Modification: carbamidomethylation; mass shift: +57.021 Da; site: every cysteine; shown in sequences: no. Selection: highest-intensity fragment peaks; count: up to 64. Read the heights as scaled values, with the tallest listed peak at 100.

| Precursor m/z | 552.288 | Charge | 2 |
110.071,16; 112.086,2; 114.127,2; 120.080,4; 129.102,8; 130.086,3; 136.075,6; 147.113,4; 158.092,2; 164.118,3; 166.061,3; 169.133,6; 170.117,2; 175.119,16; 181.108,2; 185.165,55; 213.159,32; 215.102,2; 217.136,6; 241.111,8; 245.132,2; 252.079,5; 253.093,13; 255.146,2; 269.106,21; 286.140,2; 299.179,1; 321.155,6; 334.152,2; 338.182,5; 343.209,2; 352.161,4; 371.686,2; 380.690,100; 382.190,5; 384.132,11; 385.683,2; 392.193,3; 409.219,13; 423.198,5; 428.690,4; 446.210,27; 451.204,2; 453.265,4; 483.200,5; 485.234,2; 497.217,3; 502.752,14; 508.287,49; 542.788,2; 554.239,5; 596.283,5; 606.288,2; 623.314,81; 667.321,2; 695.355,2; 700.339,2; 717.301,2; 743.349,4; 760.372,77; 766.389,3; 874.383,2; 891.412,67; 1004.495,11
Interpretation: VLMHDVAYR - very strong
Monoisotopic mass: 1102.5593 Da
Bond coverage: 8 of 8
Protein match: Interleukin-7 receptor subunit alpha (IL7R, P16871)
Organism: Homo sapiens
Residues the ladder does not order: none
Assignments: 380.690 y6²⁺ | 623.314 y5 | 760.372 y6 | 891.412 y7 | 185.165 a2 | 508.287 y4 | 213.159 b2 | 446.210 y7²⁺ | 269.106 MH internal | 175.119 y1 | 110.071 imm H | 502.752 y8²⁺ | 409.219 y3 | 253.093 HD internal | 384.132 MHD internal | 1004.495 y8 | 241.111 MH-CO internal | 321.155 y2-NH3 | 217.136 LM-CO internal | 136.075 imm Y | 423.198 HDVA internal | 596.283 b5 | 483.200 MHDV internal | 382.190 LMH internal | 338.182 y2 | 743.349 y6-NH3 | 352.161 HDV internal | 766.389 b7 | 392.193 y3-NH3 | 497.217 LMHD internal | 158.092 y1-NH3 | 286.140 DVA internal | 606.288 y5-NH3 | 695.355 b6 | 371.686 y6-H2O²⁺ | 874.383 y7-NH3 | 112.086 imm R-NH3 | 215.102 DV internal | 245.132 LM internal

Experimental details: The sample derives from Homo sapiens. Sample conditions: clinical group: histologically normal; time: adult; material: CD8+ T cells; extract: basic reversed-phase peptide fractionation; method: basic reversed-phase fractionation, LTQ Orbitrap Elite; fraction: 15. Proteins were digested with trypsin. The data were collected using HCD fragmentation.